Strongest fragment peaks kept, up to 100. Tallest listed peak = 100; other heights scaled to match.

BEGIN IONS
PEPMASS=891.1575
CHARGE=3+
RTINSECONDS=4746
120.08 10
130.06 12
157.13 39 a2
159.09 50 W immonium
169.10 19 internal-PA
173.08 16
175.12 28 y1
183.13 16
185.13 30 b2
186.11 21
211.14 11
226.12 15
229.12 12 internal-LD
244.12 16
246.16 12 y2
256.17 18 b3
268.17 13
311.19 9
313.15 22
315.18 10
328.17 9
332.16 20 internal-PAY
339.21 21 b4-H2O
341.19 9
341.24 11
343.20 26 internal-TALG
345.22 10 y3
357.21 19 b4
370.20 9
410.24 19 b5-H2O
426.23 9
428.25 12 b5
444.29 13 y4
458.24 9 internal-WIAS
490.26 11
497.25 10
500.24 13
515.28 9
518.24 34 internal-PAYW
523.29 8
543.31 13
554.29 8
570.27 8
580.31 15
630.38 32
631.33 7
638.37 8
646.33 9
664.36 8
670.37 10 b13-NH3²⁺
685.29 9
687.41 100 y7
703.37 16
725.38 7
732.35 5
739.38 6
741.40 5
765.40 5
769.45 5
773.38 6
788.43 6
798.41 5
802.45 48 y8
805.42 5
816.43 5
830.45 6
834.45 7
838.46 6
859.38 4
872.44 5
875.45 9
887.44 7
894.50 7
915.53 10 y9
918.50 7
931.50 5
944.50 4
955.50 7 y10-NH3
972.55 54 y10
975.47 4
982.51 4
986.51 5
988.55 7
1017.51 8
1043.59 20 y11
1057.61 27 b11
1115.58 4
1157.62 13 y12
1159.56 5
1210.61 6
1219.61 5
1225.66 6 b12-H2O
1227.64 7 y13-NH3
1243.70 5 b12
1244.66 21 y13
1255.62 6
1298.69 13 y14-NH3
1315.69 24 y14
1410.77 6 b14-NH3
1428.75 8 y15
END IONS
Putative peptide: ALATALGKPAYWIASNAGLDGSVVVAR (prob. 0.99)
PTMs: none
Explained intensity: 57%
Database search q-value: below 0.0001
From protein: Chaperonin GroEL 1 (groEL1, Q8NSS0)
Location: 441-467
Observed mass: 2670.451 Da

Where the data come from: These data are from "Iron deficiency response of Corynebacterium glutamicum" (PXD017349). Species of origin: Corynebacterium glutamicum ATCC 13032. Cells disrupted by bead beating; soluble proteins digested in solution with trypsin; ultrafiltered through a 10 kDa filter; nanoLC-MS/MS shotgun (DDA) and SWATH-MS on a TripleTOF 6600. Peptides were produced with trypsin as the protease. Instrument: TripleTOF 6600.